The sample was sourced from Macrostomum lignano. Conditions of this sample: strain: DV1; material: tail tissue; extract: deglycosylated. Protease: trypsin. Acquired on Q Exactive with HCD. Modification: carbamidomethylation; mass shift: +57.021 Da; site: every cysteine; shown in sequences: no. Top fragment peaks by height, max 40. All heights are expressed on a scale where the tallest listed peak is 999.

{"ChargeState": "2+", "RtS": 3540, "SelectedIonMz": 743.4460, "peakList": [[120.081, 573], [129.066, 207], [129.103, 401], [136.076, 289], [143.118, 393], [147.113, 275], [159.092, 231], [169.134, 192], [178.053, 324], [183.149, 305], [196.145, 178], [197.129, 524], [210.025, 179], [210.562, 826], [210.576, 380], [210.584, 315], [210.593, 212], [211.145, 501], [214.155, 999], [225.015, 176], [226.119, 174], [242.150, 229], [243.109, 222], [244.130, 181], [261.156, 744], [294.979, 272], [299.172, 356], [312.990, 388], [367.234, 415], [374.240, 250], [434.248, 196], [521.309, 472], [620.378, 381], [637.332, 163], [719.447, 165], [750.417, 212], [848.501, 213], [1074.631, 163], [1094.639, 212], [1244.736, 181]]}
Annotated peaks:
147.113: y1
261.156: y2
374.240: y3
521.309: y4
620.378: y5
719.447: y6
1074.631: y9
1244.736: y11
242.150: b2
299.172: b3
129.103: y1-H2O
244.130: y2-NH3
637.332: b6-NH3
750.417: b7-NH3
848.501: b8-H2O
1094.639: b10-H2O
214.155: a2
243.109: internal-QN
120.081: F immonium
Proposed sequence: QIGIQNLVVFINK, confident
Mods: none; Chemical formula: C69H116N18O18; Precursor mass error: +4.0 ppm; Explained intensity: 49%; Bonds covered: 9 of 12; Precursor neutral mass: 1484.877 Da